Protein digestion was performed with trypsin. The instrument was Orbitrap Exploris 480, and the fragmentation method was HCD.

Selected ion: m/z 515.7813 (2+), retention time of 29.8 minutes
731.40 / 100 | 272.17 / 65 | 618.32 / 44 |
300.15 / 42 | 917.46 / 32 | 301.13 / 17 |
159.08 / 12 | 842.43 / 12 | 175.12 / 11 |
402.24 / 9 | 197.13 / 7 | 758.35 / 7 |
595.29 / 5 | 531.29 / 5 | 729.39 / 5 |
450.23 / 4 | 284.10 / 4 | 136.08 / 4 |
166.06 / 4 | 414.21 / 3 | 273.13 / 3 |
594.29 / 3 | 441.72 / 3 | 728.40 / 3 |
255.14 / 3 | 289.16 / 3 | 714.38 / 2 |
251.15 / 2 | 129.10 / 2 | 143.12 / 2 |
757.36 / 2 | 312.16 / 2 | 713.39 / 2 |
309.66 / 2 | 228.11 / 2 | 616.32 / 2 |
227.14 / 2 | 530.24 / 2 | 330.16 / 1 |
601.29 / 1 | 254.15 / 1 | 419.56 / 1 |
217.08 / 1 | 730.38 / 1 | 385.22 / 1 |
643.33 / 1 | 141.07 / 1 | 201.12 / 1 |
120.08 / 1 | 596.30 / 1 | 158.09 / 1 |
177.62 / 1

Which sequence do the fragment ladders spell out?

Precursor m/z 515.7813 at 2+ works out to 1029.548 Da neutral mass.

The y-ion series, read from the C-terminus, with a start of 19.018 (water plus a proton):
y1 175.12: +156.10 = R
y2 289.16: +114.04 = N
y3 402.24: +113.08 = L/I
y4 531.29: +129.05 = E
y5 618.32: +87.03 = S
y6 731.40: +113.08 = L/I
y7 917.46: +186.06 = E(+57.02)
Taking the last y ion from MH+ leaves 113.10 = L/I

The peptide assignment is IE[+57.0215]ISELNR, for which the calculated mass is 1029.545 Da. Note that the steps do not separate L from I.

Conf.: fairly high
Fragment ions: y1-NH3 (158.09) | y1 (175.12) | internal IS (201.12) | internal SE (217.08) | y2 (289.16) | b2 (300.15) | y5²⁺ (309.66) | internal ISE-H2O (312.16) | internal ISE (330.16) | y3-NH3 (385.22) | y3 (402.24) | y7-H2O²⁺ (450.23) | y4 (531.29) | y5-NH3 (601.29) | y5 (618.32) | y6-H2O (713.39) | y6-NH3 (714.38) | y6 (731.40) | y7 (917.46)